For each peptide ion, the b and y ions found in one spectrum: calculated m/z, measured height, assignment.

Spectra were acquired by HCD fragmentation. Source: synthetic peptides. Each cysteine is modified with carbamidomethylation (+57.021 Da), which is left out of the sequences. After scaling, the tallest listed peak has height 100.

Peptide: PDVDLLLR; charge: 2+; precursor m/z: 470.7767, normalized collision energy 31
175.1190;15 <y1>
213.0870;69 <b2>
288.2030;7 <y2>
312.1554;9 <b3>
401.2871;13 <y3>
427.1823;10 <b4>
514.3712;42 <y4>
540.2664;3 <b5>
629.3981;52 <y5>
653.3505;1 <b6>
728.4665;65 <y6>
843.4935;100 <y7>

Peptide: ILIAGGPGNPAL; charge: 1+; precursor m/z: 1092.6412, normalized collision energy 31
227.1754;25 <b2>
300.1918;70 <y3>
340.2595;16 <b3>
411.2966;5 <b4>
414.2347;7 <y4>
525.3395;20 <b6>
568.3090;100 <y6>
625.3304;45 <y7>
679.4138;18 <b8>
682.3519;26 <y8>
753.3890;14 <y9>
793.4567;46 <b9>

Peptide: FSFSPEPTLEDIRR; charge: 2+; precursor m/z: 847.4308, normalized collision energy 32
175.1190;56 <y1>
235.1077;43 <b2>
382.1761;4 <b3>
444.3041;49 <y3>
469.2082;16 <b4>
500.2827;100 <y8 2+>
559.3311;19 <y4>
566.2609;4 <b5>
613.3304;93 <y10 2+>
656.8464;48 <y11 2+>
695.3035;9 <b6>
730.3806;37 <y12 2+>
773.8966;30 <y13 2+>
801.4577;4 <y6>
999.5582;38 <y8>
1225.6536;40 <y10>
1250.5576;4 <b11>
1312.6855;5 <y11>
1519.7427;12 <b13>

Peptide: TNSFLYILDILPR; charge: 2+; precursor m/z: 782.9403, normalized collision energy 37
175.1190;35 <y1>
216.0979;52 <b2>
272.1717;53 <y2>
303.1299;35 <b3>
385.2558;26 <y3>
498.3398;86 <y4>
613.3668;36 <y5>
726.4509;53 <y6>
839.5349;55 <y7>
1002.5983;100 <y8>
1115.6823;45 <y9>
1262.7507;12 <y10>
1349.7827;37 <y11>